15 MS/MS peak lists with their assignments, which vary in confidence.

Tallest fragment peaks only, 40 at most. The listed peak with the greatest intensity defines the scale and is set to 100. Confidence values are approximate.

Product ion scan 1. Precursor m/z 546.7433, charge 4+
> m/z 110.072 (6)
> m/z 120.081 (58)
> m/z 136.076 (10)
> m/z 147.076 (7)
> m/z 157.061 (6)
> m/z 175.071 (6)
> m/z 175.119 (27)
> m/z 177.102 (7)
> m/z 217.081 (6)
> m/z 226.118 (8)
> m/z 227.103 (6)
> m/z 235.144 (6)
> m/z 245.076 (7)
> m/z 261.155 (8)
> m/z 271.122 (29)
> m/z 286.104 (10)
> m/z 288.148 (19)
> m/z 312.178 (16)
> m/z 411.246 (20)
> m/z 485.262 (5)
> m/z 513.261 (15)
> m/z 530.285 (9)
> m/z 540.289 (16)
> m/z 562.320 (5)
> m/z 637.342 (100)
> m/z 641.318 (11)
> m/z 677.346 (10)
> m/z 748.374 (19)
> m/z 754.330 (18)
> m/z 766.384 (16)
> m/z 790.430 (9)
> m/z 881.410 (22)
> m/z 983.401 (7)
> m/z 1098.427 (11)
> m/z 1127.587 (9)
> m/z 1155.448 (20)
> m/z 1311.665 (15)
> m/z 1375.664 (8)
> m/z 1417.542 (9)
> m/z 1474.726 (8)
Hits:
1. MRPQQNGGDDGFDEPEVHR (confident)
Mods: none
Molecular formula: C89H134N30O33S
Theoretical neutral mass: 2182.9450 Da
Mass error: -0.4 ppm
Backbone bonds with an ion: 10 of 18
Assignments: 637.342 [y5], 120.081 [immonium F], 271.122 [b2-NH3], 175.119 [y1], 881.410 [y7], 411.246 [y3], 288.148 [b2], 748.374 [y6-H2O], 312.178 [y2], 766.384 [y6], 540.289 [y4], 513.261 [b4], 641.318 [b5], 226.118 [internal PQ], 245.076 [internal DE], 227.103 [internal EP], 110.072 [immonium H], 217.081 [internal DE-CO], 485.262 [a4]

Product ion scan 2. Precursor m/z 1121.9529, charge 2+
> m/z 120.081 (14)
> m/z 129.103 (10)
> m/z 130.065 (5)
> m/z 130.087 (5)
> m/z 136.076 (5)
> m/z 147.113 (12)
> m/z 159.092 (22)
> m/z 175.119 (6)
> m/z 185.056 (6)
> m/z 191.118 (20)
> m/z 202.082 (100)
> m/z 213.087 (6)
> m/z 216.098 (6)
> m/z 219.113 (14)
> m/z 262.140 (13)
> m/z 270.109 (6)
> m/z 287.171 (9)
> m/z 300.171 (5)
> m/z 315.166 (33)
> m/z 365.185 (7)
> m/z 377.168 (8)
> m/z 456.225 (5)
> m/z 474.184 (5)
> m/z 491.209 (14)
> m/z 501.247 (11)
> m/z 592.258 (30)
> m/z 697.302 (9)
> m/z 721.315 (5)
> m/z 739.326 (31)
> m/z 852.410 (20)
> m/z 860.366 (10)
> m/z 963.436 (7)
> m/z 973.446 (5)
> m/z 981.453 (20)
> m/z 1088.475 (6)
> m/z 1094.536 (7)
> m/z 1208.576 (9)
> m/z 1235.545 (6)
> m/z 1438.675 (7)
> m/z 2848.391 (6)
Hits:
1. AFEPDGM(+15.99)DEFDIYSNMSMK (fairly confident)
Mods: oxidation on M7
Molecular formula: C96H139N21O35S3
Theoretical neutral mass: 2241.8905 Da
Mass error: +0.4 ppm
Backbone bonds with an ion: 8 of 18
Assignments: 592.258 [y5-H2O], 191.118 [a2], 120.081 [immonium F], 219.113 [b2], 147.113 [y1], 129.103 [y1-H2O], 860.366 [y7], 697.302 [y6], 365.185 [y3], 270.109 [internal PDG], 1088.475 [y9], 1235.545 [y10], 973.446 [y8], 130.087 [y1-NH3], 136.076 [immonium Y]

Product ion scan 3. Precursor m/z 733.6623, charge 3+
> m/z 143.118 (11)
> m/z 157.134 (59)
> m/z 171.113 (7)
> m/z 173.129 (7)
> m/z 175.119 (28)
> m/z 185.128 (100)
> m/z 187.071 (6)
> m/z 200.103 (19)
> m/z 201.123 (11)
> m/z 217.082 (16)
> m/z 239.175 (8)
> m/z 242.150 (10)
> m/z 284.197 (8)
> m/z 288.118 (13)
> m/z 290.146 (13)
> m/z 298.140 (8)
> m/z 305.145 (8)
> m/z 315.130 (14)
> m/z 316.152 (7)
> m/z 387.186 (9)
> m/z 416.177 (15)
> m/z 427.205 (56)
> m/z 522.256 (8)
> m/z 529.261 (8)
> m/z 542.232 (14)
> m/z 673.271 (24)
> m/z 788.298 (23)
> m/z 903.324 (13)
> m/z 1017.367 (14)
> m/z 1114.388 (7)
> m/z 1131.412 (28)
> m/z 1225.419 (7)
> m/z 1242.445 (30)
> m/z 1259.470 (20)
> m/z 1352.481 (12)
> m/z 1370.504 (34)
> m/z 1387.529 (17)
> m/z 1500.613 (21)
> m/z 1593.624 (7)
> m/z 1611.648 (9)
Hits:
1. IAVTDAQLQQNNDDMDHDR (confident)
Mods: none
Molecular formula: C87H139N29O36S
Theoretical neutral mass: 2197.9658 Da
Mass error: -0.3 ppm
Backbone bonds with an ion: 14 of 18
Assignments: 185.128 [b2], 157.134 [a2], 427.205 [y3], 1370.504 [y11-NH3], 1242.445 [y10-NH3], 1131.412 [y9], 175.119 [y1], 673.271 [y5], 788.298 [y6], 1500.613 [y12], 1259.470 [y10], 200.103 [internal AQ], 1387.529 [y11], 217.082 [internal TD], 416.177 [internal TDAQ], 1017.367 [y8], 315.130 [internal DAQ], 542.232 [y4], 288.118 [internal TDA], 903.324 [y7], 290.146 [y2], 201.123 [internal VT], 143.118 [internal AV-CO], 242.150 [internal QL], 387.186 [internal AVTD], 1611.648 [y13-NH3], 284.197 [b3], 298.140 [internal VTD-H2O], 1114.388 [y9-NH3], 316.152 [internal VTD], 173.129 [internal VT-CO], 171.113 [internal AV], 187.071 [internal DA]

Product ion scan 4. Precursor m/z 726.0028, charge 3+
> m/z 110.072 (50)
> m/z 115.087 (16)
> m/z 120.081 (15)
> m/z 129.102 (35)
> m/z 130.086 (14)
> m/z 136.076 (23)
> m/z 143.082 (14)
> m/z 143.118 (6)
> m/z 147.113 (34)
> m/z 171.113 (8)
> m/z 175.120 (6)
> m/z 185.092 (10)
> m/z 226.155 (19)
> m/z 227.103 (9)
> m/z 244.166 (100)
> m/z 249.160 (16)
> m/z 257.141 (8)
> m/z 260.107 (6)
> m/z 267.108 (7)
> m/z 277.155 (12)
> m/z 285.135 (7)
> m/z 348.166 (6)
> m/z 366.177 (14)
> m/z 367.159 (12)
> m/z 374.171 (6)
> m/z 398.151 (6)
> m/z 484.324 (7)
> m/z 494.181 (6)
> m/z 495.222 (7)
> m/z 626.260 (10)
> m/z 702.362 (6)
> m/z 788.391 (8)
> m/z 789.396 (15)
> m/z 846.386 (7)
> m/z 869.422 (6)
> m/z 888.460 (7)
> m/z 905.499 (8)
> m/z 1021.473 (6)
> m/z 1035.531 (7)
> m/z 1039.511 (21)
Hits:
1. IYFHGNNM(+15.99)NSLMEHIDPK (leaning)
2. IYFHGNNMNSLM(+15.99)EHIDPK (doubtful)
Positional isomers that this scan does not fully resolve.
Assignments for the first candidate: 244.166 [y2], 110.072 [immonium H], 129.102 [y1-H2O], 147.113 [y1], 136.076 [immonium Y], 226.155 [y2-H2O], 249.160 [a2], 120.081 [immonium F], 130.086 [y1-NH3], 366.177 [internal HID], 277.155 [b2], 257.141 [internal FH-CO], 285.135 [internal FH], 495.222 [internal EHID], 267.108 [internal EH], 846.386 [b7], 398.151 [internal MEH], 869.422 [y7]

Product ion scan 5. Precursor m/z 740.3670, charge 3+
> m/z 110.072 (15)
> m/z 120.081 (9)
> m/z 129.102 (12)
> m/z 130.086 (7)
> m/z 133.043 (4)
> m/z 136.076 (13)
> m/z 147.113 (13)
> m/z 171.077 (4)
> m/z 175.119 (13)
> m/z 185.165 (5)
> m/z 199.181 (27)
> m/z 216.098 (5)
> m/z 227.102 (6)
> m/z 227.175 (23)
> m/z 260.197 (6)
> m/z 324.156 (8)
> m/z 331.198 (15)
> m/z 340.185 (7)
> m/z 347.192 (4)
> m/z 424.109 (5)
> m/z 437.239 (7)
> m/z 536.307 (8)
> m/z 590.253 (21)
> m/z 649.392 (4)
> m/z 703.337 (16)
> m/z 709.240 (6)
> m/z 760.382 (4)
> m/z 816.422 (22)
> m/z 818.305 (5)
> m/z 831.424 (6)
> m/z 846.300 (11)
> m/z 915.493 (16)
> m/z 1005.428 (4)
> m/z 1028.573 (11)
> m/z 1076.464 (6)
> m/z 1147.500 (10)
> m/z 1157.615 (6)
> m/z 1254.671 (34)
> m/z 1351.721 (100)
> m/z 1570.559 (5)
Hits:
1. ILIC(+57.02)TDSNM(+15.99)AADHVASMLIK (doubtful)
2. ILIC(+57.02)TDSNMAADHVASM(+15.99)LIK (doubtful)
Positional isomers that this scan does not fully resolve.
Assignments for the first candidate: 199.181 [a2], 227.175 [b2], 110.072 [immonium H], 147.113 [y1], 129.102 [y1-H2O], 130.086 [y1-NH3], 260.197 [y2], 133.043 [immonium C(cam)]

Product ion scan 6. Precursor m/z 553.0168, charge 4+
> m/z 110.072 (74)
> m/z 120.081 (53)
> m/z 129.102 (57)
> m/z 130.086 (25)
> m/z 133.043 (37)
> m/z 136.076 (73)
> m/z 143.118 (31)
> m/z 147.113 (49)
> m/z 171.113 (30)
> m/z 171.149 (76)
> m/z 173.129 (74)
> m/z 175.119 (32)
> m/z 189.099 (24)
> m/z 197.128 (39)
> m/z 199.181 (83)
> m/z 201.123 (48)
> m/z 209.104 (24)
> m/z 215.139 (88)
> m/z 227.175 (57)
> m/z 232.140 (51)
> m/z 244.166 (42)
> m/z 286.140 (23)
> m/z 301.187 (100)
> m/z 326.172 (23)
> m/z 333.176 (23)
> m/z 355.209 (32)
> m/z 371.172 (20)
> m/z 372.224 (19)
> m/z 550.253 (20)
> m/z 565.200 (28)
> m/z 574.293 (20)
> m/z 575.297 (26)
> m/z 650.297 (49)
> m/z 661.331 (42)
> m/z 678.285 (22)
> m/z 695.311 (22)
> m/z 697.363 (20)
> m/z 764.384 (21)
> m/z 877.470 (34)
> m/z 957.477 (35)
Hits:
1. QSHDNLLGGGC(+57.02)LPYAGDVHAK (fairly confident)
Mods: carbamidomethylation on C11
Molecular formula: C94H145N29O31S
Theoretical neutral mass: 2208.0382 Da
Mass error: -0.0 ppm
Backbone bonds with an ion: 5 of 20
Assignments: 110.072 [immonium H], 136.076 [immonium Y], 129.102 [y1-H2O], 147.113 [y1], 201.123 [y2-NH3], 133.043 [immonium C(cam)], 957.477 [y9], 355.209 [y3], 565.200 [b5-NH3], 130.086 [y1-NH3], 695.311 [b6], 678.285 [b6-NH3], 697.363 [y7], 371.172 [internal C(+57.02)LP]

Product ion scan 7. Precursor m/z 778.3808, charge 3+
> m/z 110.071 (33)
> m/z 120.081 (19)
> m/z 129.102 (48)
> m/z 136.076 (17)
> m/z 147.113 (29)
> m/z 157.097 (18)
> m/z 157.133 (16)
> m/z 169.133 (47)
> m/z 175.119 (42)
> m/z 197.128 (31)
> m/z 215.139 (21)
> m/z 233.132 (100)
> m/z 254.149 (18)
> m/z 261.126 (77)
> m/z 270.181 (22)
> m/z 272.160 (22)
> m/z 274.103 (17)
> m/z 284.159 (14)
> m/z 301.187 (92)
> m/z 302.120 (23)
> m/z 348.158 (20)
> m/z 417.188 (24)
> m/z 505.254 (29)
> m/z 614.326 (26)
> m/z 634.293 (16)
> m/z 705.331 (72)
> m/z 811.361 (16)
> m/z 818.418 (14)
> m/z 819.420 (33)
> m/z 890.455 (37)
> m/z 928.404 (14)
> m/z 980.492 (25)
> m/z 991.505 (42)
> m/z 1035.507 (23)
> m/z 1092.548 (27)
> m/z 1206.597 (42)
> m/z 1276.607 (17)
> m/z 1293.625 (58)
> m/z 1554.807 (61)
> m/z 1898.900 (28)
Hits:
1. VGLTPGMM(+15.99)ASTHVYDISAANPGK (doubtful)
2. VGLTPGM(+15.99)MASTHVYDISAANPGK (doubtful)
Positional isomers that this scan does not fully resolve.
Assignments for the first candidate: 301.187 [y3], 129.102 [a2], 110.071 [immonium H], 147.113 [y1], 1898.900 [y19-CH4SO], 1035.507 [y10], 272.160 [internal GLT], 270.181 [b3], 157.097 [b2], 254.149 [internal GLT-H2O], 136.076 [immonium Y], 284.159 [y3-NH3]

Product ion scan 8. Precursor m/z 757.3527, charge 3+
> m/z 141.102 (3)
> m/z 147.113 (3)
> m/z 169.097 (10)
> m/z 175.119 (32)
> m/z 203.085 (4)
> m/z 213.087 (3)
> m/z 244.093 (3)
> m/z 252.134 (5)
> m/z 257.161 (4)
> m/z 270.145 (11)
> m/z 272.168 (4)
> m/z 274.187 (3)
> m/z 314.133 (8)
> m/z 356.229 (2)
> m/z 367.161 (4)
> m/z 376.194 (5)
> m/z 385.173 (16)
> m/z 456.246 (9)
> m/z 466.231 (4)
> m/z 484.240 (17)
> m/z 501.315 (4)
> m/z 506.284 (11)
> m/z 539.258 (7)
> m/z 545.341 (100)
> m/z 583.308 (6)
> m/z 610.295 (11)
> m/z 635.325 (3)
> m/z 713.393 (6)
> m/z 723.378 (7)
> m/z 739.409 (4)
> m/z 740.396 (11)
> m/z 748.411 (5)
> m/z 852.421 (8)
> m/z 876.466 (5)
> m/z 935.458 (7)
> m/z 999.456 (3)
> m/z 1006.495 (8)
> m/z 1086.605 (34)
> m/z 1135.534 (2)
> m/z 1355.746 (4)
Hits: no reliable match

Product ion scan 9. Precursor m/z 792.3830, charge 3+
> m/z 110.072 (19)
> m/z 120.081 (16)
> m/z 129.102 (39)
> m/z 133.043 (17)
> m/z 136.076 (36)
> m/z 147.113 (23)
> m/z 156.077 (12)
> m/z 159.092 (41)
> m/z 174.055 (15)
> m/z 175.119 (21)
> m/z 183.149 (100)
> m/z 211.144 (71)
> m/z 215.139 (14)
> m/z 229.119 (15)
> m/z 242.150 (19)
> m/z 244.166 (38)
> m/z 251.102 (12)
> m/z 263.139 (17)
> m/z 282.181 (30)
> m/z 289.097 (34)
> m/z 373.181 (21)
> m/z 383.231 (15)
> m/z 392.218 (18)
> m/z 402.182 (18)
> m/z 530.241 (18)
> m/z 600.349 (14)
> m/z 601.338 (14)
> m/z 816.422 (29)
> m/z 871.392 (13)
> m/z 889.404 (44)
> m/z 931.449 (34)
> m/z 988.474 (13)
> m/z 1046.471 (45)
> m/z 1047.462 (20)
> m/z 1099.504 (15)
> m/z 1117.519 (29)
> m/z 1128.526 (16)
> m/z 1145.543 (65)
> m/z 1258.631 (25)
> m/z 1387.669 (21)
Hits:
1. HGAAYFEGQRRGGGGGVSGAAAEGR (tentative)
Assignments: 136.076 [immonium Y], 931.449 [y11], 1117.519 [b10], 1258.631 [y15], 175.119 [y1], 1387.669 [b13], 110.072 [immonium H], 120.081 [immonium F], 1099.504 [b10-H2O], 988.474 [y12]

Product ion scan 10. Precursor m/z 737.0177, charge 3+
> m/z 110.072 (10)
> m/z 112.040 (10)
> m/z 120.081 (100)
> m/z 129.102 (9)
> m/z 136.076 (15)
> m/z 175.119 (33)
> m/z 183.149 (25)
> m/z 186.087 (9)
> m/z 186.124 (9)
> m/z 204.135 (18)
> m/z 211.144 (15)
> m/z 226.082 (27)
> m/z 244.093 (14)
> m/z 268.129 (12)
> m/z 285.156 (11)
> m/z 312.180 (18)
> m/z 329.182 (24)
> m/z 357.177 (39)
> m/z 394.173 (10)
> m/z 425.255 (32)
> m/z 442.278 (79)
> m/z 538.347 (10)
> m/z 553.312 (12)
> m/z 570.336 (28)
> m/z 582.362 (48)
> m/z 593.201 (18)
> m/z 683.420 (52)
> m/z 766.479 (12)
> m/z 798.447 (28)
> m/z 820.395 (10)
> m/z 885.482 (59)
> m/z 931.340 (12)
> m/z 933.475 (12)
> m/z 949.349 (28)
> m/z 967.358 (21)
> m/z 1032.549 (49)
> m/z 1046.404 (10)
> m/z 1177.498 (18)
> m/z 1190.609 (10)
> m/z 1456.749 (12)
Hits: unknown

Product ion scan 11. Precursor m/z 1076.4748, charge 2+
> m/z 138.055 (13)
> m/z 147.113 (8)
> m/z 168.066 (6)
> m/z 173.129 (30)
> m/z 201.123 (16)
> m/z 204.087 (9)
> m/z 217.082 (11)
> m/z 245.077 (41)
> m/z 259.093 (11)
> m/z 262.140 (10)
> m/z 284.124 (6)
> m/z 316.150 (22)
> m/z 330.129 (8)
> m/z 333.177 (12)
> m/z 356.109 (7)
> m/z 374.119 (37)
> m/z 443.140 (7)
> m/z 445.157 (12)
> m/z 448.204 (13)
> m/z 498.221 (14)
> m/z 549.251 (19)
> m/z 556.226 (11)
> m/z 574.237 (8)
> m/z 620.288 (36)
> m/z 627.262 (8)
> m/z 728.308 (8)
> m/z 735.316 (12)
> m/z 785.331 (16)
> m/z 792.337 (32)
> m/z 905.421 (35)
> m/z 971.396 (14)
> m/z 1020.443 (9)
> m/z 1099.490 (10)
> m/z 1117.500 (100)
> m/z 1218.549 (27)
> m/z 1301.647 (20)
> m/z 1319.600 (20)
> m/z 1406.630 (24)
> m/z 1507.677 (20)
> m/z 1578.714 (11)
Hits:
1. SIDEEATSTTPDLGDATDADK (confident)
Mods: none
Molecular formula: C86H138N22O42
Theoretical neutral mass: 2150.9339 Da
Mass error: +0.5 ppm
Backbone bonds with an ion: 18 of 20
Assignments: 1117.500 [y11], 245.077 [internal DE], 374.119 [internal DEE], 620.288 [y6], 905.421 [y9], 792.337 [y8], 173.129 [a2], 1218.549 [y12], 1406.630 [y14], 316.150 [b3], 1319.600 [y13], 1507.677 [y15], 549.251 [y5], 201.123 [b2], 498.221 [internal PDLGD], 448.204 [y4], 333.177 [y3], 735.316 [y7], 445.157 [internal DEEA], 556.226 [b5-H2O], 259.093 [internal EE], 217.082 [internal TD], 1578.714 [y16], 1099.490 [y11-H2O], 262.140 [y2], 1020.443 [y10], 728.308 [b7-H2O], 147.113 [y1], 574.237 [b5], 330.129 [internal EEA], 627.262 [b6-H2O], 356.109 [internal DEE-H2O]

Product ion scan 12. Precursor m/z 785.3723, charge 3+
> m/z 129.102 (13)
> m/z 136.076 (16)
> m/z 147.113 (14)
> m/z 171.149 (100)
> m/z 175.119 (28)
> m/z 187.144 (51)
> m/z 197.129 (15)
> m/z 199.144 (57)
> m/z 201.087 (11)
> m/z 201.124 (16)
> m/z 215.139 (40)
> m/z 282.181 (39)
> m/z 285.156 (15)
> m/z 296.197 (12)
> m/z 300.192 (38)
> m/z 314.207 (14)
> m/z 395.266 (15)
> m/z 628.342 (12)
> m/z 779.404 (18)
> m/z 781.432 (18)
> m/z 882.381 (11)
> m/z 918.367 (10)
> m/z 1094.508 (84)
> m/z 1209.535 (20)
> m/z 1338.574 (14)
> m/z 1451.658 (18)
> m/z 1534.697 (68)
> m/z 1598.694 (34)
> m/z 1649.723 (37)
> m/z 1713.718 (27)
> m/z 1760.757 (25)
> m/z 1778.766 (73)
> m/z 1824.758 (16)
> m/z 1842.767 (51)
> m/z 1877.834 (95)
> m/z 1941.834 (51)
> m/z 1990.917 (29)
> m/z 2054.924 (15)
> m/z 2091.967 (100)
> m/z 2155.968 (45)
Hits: no peptide assigned

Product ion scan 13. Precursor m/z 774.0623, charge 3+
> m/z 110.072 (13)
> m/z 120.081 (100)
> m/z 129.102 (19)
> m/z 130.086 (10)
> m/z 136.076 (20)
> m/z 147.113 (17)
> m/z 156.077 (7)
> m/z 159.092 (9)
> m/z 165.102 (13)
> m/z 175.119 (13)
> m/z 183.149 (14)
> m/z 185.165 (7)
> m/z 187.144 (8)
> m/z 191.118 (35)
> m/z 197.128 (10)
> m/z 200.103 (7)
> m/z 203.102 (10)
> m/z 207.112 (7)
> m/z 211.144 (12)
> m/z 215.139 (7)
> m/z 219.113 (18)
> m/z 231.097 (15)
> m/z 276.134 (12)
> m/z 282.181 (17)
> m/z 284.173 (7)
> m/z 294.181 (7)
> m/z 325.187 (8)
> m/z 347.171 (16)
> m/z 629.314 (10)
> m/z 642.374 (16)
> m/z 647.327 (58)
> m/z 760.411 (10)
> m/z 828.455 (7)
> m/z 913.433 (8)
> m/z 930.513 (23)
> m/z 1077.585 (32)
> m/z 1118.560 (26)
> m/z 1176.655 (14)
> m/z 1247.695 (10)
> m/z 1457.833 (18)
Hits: not identified

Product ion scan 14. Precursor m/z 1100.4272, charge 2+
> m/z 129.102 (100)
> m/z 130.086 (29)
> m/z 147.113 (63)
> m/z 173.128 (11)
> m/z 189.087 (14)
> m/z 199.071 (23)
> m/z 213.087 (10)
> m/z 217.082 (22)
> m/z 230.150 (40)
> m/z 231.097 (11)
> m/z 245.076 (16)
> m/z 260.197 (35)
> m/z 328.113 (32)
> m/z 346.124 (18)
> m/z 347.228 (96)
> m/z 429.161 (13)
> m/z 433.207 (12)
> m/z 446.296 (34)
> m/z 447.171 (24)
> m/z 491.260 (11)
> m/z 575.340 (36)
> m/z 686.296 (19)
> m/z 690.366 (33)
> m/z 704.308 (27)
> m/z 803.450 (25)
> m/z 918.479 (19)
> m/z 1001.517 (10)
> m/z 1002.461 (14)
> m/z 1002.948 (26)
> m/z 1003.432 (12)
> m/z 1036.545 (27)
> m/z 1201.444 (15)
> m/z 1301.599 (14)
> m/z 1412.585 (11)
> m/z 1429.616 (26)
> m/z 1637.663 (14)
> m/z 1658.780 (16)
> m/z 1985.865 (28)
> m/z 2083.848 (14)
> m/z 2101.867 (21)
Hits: none found

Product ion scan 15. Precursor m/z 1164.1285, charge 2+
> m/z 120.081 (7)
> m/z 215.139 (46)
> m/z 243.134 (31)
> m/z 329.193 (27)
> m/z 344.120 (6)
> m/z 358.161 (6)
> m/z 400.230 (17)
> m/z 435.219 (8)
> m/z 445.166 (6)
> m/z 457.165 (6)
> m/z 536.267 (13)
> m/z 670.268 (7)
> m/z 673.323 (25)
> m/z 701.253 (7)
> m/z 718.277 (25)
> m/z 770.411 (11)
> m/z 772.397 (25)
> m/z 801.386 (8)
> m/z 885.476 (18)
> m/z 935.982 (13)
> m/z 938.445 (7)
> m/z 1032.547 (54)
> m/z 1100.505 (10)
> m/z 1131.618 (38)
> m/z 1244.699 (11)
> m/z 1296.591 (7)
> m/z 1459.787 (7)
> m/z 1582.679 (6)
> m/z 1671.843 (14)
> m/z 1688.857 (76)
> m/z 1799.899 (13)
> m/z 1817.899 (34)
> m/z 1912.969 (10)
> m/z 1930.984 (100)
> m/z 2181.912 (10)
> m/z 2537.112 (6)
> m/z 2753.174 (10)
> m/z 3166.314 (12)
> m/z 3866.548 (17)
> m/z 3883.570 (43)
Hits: unknown

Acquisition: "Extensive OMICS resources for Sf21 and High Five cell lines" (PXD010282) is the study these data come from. Species in the dataset: Spodoptera frugiperda and Trichoplusia ni. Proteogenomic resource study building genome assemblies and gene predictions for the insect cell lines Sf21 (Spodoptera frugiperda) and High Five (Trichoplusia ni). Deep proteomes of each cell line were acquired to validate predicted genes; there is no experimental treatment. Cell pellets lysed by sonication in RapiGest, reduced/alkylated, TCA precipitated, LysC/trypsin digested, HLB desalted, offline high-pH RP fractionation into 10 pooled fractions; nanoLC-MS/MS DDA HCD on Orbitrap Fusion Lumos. Protease: trypsin. The software merged each recognised isotope cluster into one peak at charge 1.